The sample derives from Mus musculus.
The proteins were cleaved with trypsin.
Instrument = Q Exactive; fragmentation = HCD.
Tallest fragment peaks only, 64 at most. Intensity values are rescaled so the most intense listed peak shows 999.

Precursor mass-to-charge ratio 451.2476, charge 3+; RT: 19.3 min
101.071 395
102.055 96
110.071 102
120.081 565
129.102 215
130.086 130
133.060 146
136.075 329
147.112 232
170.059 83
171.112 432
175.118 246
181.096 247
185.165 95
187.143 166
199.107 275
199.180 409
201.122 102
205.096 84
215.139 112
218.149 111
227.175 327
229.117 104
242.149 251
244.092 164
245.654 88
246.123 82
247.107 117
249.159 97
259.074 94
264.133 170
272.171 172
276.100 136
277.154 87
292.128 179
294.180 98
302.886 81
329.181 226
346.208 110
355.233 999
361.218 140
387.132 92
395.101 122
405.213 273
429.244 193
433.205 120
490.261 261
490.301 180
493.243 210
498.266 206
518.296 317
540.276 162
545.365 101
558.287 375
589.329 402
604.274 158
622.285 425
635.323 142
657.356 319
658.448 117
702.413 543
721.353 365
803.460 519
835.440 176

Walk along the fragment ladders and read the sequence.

Neutral precursor mass: 1350.721 Da, from m/z 451.2476 at charge 3+.

y ions in order from the C-terminus, measured from water plus a proton (19.018):
y1 147.112: +128.094 = K
y2 218.149: +71.037 = A
y3 346.208: +128.059 = Q
y4 493.243: +147.035 = M(+15.99)
y5 622.285: +129.042 = E
y6 721.353: +99.068 = V
From the final y ion to the whole peptide (MH+): 630.38 = residues not identified by this step

b series, reading in from the N-terminus, initial value a proton (1.007):
b2 227.175: +226.168 = tentatively L/I + L/I
b3 355.233: +128.058 = Q
b4 518.296: +163.063 = Y

Across the two ladders, b 518.296 to the complement of y 721.353: 113.09 = L/I

These steps get as far as [226.168]QYLVEM(+15.99)QAK, leaving the gaps open. L is written for L/I.

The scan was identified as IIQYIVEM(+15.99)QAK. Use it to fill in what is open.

226.168: II, 226.168 by calculation
Total: 1350.722 Da calculated, 1350.721 Da from the precursor.

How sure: confident, 99%
Fragment assignments: 101.07 is Q immonium, 102.06 is E immonium, 129.10 is y1-H2O, 130.09 is y1-NH3, 136.08 is Y immonium, 147.11 is y1, 199.18 is a2, 201.12 is y2-NH3, 218.15 is y2, 227.18 is b2, 329.18 is y3-NH3, 346.21 is y3, 355.23 is b3, 429.24 is y4-CH4SO, 490.30 is a4, 493.24 is y4, 518.30 is b4, 558.29 is y5-CH4SO, 604.27 is y5-H2O, 622.29 is y5, 657.36 is y6-CH4SO, 721.35 is y6
Probable co-eluting peptide: FGVTITVHPEPR (3+, m/z 451.58): 175.12 is y1, 205.10 is b2, 272.17 is y2, 405.21 is b4, 498.27 is y4, 635.32 is y5, 835.44 is y7